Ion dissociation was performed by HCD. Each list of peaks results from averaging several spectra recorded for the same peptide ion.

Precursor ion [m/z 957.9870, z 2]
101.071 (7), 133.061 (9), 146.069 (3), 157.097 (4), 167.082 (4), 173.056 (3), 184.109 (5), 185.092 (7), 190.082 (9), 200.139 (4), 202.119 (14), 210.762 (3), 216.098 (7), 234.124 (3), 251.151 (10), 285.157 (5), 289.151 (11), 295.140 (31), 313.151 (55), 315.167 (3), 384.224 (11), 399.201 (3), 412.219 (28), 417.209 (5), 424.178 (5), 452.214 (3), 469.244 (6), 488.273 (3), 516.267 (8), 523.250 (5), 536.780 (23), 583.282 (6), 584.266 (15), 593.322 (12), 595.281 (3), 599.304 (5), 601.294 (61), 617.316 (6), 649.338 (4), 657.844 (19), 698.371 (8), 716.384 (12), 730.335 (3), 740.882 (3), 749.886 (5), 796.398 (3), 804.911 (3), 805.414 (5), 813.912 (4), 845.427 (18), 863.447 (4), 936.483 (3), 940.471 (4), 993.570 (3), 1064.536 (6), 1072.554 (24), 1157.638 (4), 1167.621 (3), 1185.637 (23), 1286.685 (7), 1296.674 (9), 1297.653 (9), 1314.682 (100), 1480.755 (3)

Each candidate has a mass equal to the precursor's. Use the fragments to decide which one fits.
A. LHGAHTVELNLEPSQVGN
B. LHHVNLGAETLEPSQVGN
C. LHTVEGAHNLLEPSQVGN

The answer is LHGAHTVELNLEPSQVGN, option A. How many b and y ions match? 20 for A, 16 for B and 17 for C.

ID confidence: almost certain, 99%
Peak assignments: 133.061 -> y1, 190.082 -> y2, 289.151 -> y3, 417.209 -> y4, 601.294 -> y6, 730.335 -> y7, 251.151 -> b2, 516.267 -> b5, 617.316 -> b6, 716.384 -> b7, 845.427 -> b8, 1072.554 -> b10, 536.780 -> b10²⁺, 1185.637 -> b11, 593.322 -> b11²⁺, 1314.682 -> b12, 657.844 -> b12²⁺, 749.886 -> b14²⁺, 813.912 -> b15²⁺, 863.447 -> b16²⁺, 173.056 -> y2-NH3, 399.201 -> y4-H2O, 583.282 -> y6-H2O, 584.266 -> y6-NH3, 599.304 -> b6-H2O, 698.371 -> b7-H2O, 1167.621 -> b11-H2O, 1296.674 -> b12-H2O, 1297.653 -> b12-NH3, 1480.755 -> b14-H2O, 740.882 -> b14-H2O²⁺, 804.911 -> b15-H2O²⁺, 488.273 -> a5, 1157.638 -> a11, 1286.685 -> a12, 157.097 -> int(VG), 167.082 -> int(PS-H2O), 185.092 -> int(PS), 216.098 -> int(SQ), 285.157 -> int(QVG), 295.140 -> int(PSQ-H2O), 313.151 -> int(PSQ), 315.167 -> int(SQV), 412.219 -> int(PSQV), 469.244 -> int(PSQVG), 101.071 -> Q immonium, 805.414 -> b15-H2O²⁺ iso1